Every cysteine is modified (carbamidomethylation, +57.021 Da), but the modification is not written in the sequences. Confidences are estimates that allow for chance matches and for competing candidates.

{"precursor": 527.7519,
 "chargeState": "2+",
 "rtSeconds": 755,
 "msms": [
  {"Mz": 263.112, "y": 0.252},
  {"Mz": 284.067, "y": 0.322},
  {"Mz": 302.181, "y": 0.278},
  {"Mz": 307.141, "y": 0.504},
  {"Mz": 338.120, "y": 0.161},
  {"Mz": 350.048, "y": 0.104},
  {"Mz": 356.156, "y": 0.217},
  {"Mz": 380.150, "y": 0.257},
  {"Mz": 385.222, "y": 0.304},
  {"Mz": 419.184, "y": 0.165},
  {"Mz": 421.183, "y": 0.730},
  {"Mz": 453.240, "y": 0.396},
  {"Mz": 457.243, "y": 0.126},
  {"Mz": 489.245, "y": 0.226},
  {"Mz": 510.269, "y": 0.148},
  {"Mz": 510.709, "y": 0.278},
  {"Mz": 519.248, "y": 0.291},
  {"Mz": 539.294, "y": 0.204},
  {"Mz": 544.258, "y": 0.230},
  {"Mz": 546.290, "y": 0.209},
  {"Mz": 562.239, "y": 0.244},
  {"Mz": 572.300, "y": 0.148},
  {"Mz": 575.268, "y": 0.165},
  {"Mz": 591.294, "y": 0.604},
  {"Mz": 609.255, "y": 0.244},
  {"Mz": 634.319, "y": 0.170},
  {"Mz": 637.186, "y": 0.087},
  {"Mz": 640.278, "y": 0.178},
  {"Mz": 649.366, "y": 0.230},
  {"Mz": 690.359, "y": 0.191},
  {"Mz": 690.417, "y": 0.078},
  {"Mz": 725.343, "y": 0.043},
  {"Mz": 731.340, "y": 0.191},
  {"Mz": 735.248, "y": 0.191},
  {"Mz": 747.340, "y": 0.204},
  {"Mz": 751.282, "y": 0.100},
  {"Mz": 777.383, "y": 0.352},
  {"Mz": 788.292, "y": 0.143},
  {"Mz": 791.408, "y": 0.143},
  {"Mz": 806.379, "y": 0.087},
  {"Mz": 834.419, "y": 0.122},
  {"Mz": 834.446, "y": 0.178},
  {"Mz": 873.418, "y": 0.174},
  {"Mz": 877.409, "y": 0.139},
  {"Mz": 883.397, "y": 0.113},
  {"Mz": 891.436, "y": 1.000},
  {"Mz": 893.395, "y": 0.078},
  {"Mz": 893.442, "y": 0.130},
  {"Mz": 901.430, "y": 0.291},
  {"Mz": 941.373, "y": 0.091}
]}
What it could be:
* YGGSVAVNCK	99%
PTMs: only the fixed ones; Precursor mass error: -2.0 ppm; Share of listed intensity explained: 38%; Bonds covered: 7 of 9; Measured neutral mass: 1053.489 Da; Stretches of unproven order: A6-V7, C9-K10
Fragment assignments: 307.141 y2+, 421.183 y3+, 519.248 prec-NH3++, 591.294 y5+, 634.319 b7+, 690.359 y6+, 731.340 b8-NH3+, 777.383 y7+, 834.419 y8+, 873.418 y9-H2O+, 891.436 y9+

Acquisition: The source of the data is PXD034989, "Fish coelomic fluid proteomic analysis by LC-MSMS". The study characterises the proteome of rainbow trout coelomic fluid and looks for proteins that explain why salmonid eggs stay viable after ovulation. Coelomic fluid from three salmonid species was compared with ovarian fluid from non-salmonid fishes. Rainbow trout coelomic fluid was also fractionated by gel filtration and anion exchange, and the fractions that preserved egg viability were analysed. The peptides result from digestion with trypsin. Spectra were acquired on timsTOF Pro.